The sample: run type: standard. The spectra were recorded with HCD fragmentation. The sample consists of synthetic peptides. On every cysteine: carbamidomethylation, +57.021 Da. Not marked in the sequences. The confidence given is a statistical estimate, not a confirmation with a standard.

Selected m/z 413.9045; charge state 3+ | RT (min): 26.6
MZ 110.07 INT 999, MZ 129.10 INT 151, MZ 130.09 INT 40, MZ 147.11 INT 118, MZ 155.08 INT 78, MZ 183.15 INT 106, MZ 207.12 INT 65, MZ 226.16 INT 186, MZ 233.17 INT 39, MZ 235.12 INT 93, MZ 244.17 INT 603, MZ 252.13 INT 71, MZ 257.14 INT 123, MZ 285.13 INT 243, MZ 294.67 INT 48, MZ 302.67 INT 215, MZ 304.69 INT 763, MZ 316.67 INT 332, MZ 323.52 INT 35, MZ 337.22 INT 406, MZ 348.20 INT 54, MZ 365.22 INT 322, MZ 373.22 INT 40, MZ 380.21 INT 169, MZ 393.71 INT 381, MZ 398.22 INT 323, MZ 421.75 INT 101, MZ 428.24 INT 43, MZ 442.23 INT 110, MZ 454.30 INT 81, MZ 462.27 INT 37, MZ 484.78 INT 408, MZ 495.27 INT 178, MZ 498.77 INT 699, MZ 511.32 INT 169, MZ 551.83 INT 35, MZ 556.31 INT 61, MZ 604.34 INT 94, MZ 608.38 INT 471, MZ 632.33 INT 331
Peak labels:
147.11  y1 +K
244.17  y2 +P
454.30  y4 +PI
511.32  y5 +G
608.38  y6 +P
304.69  y6++
373.22  y7++ +H
421.75  y8++ +P
551.83  y10++ +FL
285.13  b2 +HF
398.22  b3 +L
495.27  b4 +P
632.33  b5 +H
316.67  b5++
393.71  b7++ +PG
442.23  b8++ +P
498.77  b9++ +I
129.10  y1-H2O
130.09  y1-NH3
226.16  y2-H2O
380.21  b3-H2O
257.14  a2
604.34  a5
155.08  int(PG)
207.12  int(PH-CO)
235.12  int(PH)
252.13  int(PGP)
348.20  int(LPH)
365.22  int(PGPI)
462.27  int(PGPIP)
110.07  imm(H)
Peptide call: HFLPHPGPIPK (confidence 99%)
Formula: C61H90N16O12; Backbone bonds with an ion: 10 of 10; Order not fixed by the main ion series: none